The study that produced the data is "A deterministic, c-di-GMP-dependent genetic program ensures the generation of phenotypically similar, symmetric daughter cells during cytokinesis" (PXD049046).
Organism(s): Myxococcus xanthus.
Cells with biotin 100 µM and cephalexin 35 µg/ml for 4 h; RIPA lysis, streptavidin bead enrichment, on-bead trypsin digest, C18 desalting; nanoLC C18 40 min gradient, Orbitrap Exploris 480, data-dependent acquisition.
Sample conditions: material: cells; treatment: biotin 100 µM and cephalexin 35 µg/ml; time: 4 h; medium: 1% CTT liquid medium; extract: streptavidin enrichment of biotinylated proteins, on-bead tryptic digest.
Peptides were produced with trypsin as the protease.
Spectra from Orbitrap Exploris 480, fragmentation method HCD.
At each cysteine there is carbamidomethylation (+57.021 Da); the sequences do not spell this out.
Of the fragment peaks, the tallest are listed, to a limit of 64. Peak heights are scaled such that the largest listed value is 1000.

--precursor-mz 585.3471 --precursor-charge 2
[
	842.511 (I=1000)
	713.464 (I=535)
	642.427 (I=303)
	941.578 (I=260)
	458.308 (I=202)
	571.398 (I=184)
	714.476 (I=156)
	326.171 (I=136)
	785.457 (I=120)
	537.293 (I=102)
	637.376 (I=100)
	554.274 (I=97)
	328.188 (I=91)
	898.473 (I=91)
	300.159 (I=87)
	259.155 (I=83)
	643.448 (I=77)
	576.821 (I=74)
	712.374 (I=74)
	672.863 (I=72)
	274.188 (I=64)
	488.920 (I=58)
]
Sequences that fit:
- DLVEAAIALVR (99%)
Mods: none; Precursor mass error: -1.6 ppm; Bond coverage: 7 of 10; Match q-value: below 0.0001; From protein: ATP-dependent protease ATPase subunit HslU (hslU, Q1D801); Position in protein: 102-112; Precursor neutral mass: 1168.680 Da
Fragment matches:
[
	842.511 (I=1000) (y8)
	713.464 (I=535) (y7)
	642.427 (I=303) (y6)
	941.578 (I=260) (y9)
	458.308 (I=202) (y4)
	571.398 (I=184) (y5)
	714.476 (I=156) (none)
	326.171 (I=136) (none)
	785.457 (I=120) (none)
	537.293 (I=102) (none)
	637.376 (I=100) (none)
	554.274 (I=97) (none)
	328.188 (I=91) (b3)
	898.473 (I=91) (none)
	300.159 (I=87) (none)
	259.155 (I=83) (none)
	643.448 (I=77) (none)
	576.821 (I=74) (none)
	712.374 (I=74) (none)
	672.863 (I=72) (none)
	274.188 (I=64) (y2)
	488.920 (I=58) (none)
]